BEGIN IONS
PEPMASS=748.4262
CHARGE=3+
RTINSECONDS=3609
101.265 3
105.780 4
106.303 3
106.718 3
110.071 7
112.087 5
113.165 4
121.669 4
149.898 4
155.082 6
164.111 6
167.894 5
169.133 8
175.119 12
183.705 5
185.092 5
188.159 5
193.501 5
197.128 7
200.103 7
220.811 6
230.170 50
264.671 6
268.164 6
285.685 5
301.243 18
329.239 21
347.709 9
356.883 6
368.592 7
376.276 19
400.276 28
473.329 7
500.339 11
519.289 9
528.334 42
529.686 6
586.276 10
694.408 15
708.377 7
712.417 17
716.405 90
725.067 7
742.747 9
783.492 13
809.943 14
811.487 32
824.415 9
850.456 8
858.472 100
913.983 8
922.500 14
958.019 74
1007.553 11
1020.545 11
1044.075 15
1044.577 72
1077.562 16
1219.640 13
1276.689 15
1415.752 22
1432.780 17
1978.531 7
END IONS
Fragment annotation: y1 175.119, y5 586.276, y9^2 519.289, y14 1432.780, y16^2 809.943, y17^2 858.472, y18^2 922.500, y19^2 958.019, b1 329.239, b2 400.276, b3 528.334, b5 712.417, b6 811.487, y7-17 824.415, y9-17 1020.545, y10-17 1077.562, y12-17 1219.640, y14-17 1415.752, y14-17^2 708.377, y18-17^2 913.983, b5-18 694.408, a1 301.243, a3 500.339, a6 783.492, p-17^3 742.747, int(GP) 155.082, int(VP-28) 169.133, int(PS) 185.092, int(VP) 197.128, int(AQ) 200.103, int(PVA) 268.164, imm R-17 112.087, whole tag 230.170
Matches:
#1 [+229.1629]-VAQPSVPVAAGPVVRPC[+57.0215]PGR (0.90)
Chemical formula: C96[13C]4H168N29[15N]O26S; Mass error: -0.2 ppm; Cleavages seen: 9 of 19; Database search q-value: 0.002; From protein: Alpha-2-HS-glycoprotein (AHSG, A0ABI7YYG7); Position in protein: 336-355; Organism: Felis catus; Measured neutral mass: 2242.257 Da; Order not shown by the fragments: P7-G11, P12-R15, P16-G19

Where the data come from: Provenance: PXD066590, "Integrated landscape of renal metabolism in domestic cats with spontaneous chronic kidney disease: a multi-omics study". The sample was taken from Felis catus. Protease for the digest: trypsin. MS instrument: Orbitrap Fusion Lumos.